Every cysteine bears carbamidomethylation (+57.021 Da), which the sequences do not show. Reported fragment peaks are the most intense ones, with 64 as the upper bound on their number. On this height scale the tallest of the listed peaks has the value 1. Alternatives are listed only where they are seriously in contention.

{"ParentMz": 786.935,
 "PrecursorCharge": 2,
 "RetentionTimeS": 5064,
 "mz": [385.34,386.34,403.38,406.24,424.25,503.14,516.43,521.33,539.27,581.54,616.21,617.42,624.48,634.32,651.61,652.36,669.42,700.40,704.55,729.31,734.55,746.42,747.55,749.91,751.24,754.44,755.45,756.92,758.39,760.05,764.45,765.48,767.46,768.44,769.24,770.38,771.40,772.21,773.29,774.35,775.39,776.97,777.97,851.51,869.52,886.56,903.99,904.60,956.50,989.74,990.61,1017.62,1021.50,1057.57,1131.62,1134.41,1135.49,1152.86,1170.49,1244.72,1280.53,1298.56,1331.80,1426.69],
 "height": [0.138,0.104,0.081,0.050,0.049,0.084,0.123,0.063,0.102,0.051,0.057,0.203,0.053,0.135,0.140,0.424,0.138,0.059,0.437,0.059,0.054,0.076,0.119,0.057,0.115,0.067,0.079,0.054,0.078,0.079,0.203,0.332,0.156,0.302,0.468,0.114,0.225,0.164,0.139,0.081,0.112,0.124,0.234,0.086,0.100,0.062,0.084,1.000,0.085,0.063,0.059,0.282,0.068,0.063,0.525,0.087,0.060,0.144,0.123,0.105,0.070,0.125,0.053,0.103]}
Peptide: GPSSLNILSSTIQQK
Probability: 99%
PTMs: none
Formula: C67H117N19O24
Intensity explained: 57%
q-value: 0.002
Source protein: Transcription factor tau 131 kDa subunit (TFC4, P33339)
Location: 823-837
Protein's organism: Saccharomyces cerevisiae
Measured neutral mass: 1571.855 Da
Residues the ladder does not order: P2-S3, L8-S9
Peaks accounted for:
- y3-H2O, 385.34
- y3, 403.38
- b5-H2O, 424.25
- y4, 516.43
- b6-NH3, 539.27
- y5, 617.42
- b7-NH3, 652.36
- b7, 669.42
- y6, 704.55
- a8, 754.44
- y14++, 758.39
- b8-H2O, 764.45
- b8-NH3, 765.48
- p-H2O++, 777.97
- b9-H2O, 851.51
- b9, 869.52
- y8-H2O, 886.56
- y8, 904.60
- b10, 956.50
- y9, 1017.62
- b11, 1057.57
- y10, 1131.62
- b12, 1170.49
- y11, 1244.72
- b13, 1298.56
- y12, 1331.80
- b14, 1426.69

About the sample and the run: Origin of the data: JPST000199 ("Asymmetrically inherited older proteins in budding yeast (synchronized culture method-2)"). The sample was taken from Saccharomyces cerevisiae. Experimental condition: run type: fraction series; material: mother cells; time: one synchronized cell cycle from virgin G1 cells; fraction: 24. The digestion used trypsin. Spectra were acquired on LTQ Orbitrap. Fragment tolerance: 0.5 m/z.